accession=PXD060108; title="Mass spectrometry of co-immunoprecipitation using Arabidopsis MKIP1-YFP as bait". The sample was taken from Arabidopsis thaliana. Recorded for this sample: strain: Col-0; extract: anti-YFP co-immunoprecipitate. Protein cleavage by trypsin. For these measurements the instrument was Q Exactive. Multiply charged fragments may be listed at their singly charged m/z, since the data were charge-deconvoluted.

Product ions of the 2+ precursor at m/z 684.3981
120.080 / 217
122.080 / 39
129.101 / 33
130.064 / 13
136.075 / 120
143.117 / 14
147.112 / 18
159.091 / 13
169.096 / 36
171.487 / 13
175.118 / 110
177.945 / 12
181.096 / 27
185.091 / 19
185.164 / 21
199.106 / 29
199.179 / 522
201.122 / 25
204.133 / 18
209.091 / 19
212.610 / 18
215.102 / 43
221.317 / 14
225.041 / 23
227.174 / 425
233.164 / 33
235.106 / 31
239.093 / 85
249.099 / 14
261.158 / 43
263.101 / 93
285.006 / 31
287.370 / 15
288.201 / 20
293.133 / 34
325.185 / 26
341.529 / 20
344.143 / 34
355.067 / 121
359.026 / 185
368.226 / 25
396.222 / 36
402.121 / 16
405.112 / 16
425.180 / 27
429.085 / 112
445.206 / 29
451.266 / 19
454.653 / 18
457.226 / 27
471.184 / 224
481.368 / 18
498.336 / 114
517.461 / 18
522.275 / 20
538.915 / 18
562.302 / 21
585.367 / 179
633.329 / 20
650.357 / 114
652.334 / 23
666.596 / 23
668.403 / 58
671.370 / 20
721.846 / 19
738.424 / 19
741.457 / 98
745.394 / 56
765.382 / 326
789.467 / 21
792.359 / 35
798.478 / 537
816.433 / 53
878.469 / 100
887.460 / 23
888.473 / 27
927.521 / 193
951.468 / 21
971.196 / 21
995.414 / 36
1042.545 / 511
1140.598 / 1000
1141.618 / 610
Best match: IIVDEGGVSPLLR
Confidence: 0.99
Competing matches: nothing close
Calculated monoisotopic mass: 1366.7820 Da
Intensity explained: 46%
Bonds covered: 9 of 12
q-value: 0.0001
Stretches of unproven order: G7-V8, P10-L11
Fragment assignments: 175.12 (y1) | 288.20 (y2) | 498.34 (y4) | 585.37 (y5) | 741.46 (y7) | 798.48 (y8) | 927.52 (y9) | 1042.55 (y10) | 1141.62 (y11) | 227.17 (b2) | 562.30 (y11-H2O 2+) | 199.18 (a2) | 185.09 (internal-SP) | 215.10 (internal-VD) | 344.14 (internal-VDE) | 457.23 (internal-IVDE)